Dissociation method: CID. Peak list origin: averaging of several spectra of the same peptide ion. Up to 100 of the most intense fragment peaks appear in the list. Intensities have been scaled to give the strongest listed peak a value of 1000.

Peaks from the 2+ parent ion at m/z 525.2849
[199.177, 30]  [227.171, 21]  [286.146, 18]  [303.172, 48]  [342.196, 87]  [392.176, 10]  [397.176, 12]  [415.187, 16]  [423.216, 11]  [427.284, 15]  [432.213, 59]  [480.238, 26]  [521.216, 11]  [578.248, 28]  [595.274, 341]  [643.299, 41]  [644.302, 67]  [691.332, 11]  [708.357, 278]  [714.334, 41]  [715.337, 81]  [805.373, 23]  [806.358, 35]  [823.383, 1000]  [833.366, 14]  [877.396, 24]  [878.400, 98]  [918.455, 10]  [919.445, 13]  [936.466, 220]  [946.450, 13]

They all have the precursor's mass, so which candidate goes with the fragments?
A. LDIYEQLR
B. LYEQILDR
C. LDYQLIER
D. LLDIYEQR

D fits best. Matched ions (b and y): 3 for A, 1 for B, 2 for C and 8 for D.

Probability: 0.99
Fragment annotation: 303.17 (y2), 432.21 (y3), 595.27 (y4), 708.36 (y5), 823.38 (y6), 936.47 (y7), 227.17 (b2), 342.20 (b3), 286.15 (y2-NH3), 415.19 (y3-NH3), 578.25 (y4-NH3), 691.33 (y5-NH3), 805.37 (y6-H2O), 806.36 (y6-NH3), 918.46 (y7-H2O), 919.45 (y7-NH3), 199.18 (a2), 392.18 (internal DIY), 521.22 (internal DIYE)